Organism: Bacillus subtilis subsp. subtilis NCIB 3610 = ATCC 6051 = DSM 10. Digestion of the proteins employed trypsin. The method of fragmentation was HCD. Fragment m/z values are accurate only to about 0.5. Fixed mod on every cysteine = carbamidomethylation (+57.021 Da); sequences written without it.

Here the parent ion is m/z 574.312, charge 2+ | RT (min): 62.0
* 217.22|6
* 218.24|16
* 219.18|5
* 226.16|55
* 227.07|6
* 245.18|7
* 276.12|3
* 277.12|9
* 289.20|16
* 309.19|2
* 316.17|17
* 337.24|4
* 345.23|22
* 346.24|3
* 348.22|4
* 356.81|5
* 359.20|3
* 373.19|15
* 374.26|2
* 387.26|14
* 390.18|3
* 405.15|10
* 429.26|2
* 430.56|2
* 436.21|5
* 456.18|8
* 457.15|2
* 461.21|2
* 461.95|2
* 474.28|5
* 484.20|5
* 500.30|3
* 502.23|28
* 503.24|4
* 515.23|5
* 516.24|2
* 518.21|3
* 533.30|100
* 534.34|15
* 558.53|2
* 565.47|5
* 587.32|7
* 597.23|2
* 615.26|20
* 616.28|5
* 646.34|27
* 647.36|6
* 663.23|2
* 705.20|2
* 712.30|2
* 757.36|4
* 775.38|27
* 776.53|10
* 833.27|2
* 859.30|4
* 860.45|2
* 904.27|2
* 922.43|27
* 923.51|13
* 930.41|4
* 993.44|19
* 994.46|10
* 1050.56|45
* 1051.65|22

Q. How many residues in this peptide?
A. 11 residues in total.

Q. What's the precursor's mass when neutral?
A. By the relation M = (m/z − 1.00728) × 2, M is 1146.609 Da.

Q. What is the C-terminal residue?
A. Residue: lysine (K).

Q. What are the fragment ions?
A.
218.24 → y(2)
289.20 → y(3)
436.21 → y(4)
533.30 → y(5)
646.34 → y(6)
775.38 → y(7)
922.43 → y(8)
993.44 → y(9)
1050.56 → y(10)
226.16 → b(3)
373.19 → b(4)
502.23 → b(5)
615.26 → b(6)
712.30 → b(7)
859.30 → b(8)
930.41 → b(9)
757.36 → y(7)-H2O
484.20 → b(5)-H2O
345.23 → a(4)
474.28 → a(5)
587.32 → a(6)
565.47 → parent-H2O^2
374.26 → b(4) M+1
503.24 → b(5) M+1
534.34 → y(5) M+1
616.28 → b(6) M+1
647.36 → y(6) M+1
776.53 → y(7) M+1
860.45 → b(8) M+1
923.51 → y(8) M+1
994.46 → y(9) M+1
1051.65 → y(10) M+1

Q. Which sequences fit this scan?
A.
#1 PGAFEIPFAAK - 99%